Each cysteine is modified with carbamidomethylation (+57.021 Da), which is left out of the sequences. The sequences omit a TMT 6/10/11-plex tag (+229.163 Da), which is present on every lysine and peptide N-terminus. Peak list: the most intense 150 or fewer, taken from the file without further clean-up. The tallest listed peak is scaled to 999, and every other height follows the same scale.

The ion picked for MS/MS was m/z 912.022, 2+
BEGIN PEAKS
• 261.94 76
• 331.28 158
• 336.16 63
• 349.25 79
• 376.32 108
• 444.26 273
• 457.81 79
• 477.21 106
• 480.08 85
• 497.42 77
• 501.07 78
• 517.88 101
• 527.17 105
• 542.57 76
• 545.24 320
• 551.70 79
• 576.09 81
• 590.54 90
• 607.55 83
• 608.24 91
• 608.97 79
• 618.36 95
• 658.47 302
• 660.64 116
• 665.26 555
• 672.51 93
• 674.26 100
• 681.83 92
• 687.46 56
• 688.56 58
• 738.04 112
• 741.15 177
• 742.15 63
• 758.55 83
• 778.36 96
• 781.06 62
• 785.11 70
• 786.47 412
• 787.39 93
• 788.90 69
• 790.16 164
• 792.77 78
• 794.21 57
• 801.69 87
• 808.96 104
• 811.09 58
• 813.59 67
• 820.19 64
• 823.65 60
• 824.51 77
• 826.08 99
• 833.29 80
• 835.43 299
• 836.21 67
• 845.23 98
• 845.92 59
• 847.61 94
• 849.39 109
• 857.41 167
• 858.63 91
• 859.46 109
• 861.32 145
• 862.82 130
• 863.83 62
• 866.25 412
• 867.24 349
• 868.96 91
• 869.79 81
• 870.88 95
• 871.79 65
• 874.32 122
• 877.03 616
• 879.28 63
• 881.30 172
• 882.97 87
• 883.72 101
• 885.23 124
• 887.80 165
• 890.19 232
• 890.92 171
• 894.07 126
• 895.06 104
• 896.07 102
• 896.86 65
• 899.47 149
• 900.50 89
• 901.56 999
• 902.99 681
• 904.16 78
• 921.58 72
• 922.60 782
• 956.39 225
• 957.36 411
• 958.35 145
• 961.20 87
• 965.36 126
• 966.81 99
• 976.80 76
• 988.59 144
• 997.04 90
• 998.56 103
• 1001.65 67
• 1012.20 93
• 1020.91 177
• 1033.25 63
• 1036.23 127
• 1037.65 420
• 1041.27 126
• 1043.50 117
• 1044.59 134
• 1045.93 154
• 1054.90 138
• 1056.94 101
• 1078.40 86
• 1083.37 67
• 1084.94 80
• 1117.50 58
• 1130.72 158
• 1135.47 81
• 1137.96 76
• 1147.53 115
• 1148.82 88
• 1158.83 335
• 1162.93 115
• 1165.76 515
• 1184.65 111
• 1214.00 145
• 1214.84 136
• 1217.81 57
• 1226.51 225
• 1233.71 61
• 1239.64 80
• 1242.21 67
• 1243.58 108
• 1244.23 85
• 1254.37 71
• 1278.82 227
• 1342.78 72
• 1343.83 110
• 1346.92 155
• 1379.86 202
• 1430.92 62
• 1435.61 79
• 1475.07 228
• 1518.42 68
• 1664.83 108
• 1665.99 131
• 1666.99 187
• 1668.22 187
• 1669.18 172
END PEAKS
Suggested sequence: TLTIQDSGIGMTK (confidence 99%)
Molecular formula: C73[13C]8H141N17[15N]2O25S; Monoisotopic mass: 1822.0276 Da; Explained intensity: 34%; Cleavages seen: 12 of 12; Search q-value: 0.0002; Precursor neutral mass: 1822.029 Da
Marked peaks:
331.28  b1
376.32  y1
444.26  b2
477.21  y2
545.24  b3
608.24  y3
658.47  b4
665.26  y4
758.55  a5
778.36  y5
786.47  b5
787.39  b5 isotope
835.43  y6
901.56  b6
902.99  p-H2O(2+)
922.60  y7
988.59  b7
1037.65  y8
1158.83  b9
1165.76  y9
1278.82  y10
1346.92  b11
1379.86  y11
1430.92  b12-NH3

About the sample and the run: Sample species: Paratrimastix pyriformis. Sample conditions: material: cells; tmt channels: differential centrifugation subcellular fractions (LOPIT). Cleaved with trypsin. Instrument: Orbitrap Fusion; fragmentation: CID. Fragment masses are of low resolution, good to about 0.5 m/z.